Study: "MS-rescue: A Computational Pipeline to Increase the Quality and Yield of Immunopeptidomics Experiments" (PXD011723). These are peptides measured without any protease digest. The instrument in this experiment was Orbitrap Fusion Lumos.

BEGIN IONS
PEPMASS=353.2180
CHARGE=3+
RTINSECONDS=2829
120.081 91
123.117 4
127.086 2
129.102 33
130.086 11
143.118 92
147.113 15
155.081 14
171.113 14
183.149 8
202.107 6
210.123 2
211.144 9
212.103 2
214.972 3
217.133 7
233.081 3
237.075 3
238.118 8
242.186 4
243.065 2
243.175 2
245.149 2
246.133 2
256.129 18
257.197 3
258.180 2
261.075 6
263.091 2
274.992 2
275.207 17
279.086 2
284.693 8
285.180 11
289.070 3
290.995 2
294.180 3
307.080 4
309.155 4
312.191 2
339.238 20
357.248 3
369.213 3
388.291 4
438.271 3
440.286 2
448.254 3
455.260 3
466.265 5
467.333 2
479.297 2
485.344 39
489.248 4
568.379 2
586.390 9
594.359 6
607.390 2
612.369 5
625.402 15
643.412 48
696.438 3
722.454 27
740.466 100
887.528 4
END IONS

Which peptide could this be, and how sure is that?
  GIFPGTPLKK	0.99

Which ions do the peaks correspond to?
Imm-F at 120.081 | PG-CO internal at 127.086 | y1-H2O at 129.102 | y1-NH3 at 130.086 | a2 at 143.118 | y1 at 147.113 | PG internal at 155.081 | b2 at 171.113 | PL-CO internal at 183.149 | PL internal at 211.144 | PGT-H2O internal at 238.118 | LK internal at 242.186 | y4^2+ at 243.175 | PGT internal at 256.129 | y2-H2O at 257.197 | y2-NH3 at 258.180 | y2 at 275.207 | y5-H2O^2+ at 284.693 | TPL-H2O internal at 294.180 | TPL internal at 312.191 | PLK internal at 339.238 | GTPL internal at 369.213 | y3 at 388.291 | TPLK internal at 440.286 | PGTPL internal at 466.265 | y4-H2O at 467.333 | y4 at 485.344 | y5-H2O at 568.379 | y5 at 586.390 | PGTPLK internal at 594.359 | y6-H2O at 625.402 | y6 at 643.412 | y7-H2O at 722.454 | y7 at 740.466 | y8 at 887.528

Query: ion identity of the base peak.
Peak m/z 740.466 -> y7: the last 7 residues (PGTPLKK), charge 1+.

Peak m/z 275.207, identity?
Identity of m/z 275.207: y2 - the last 2 residues (KK), charge 1+.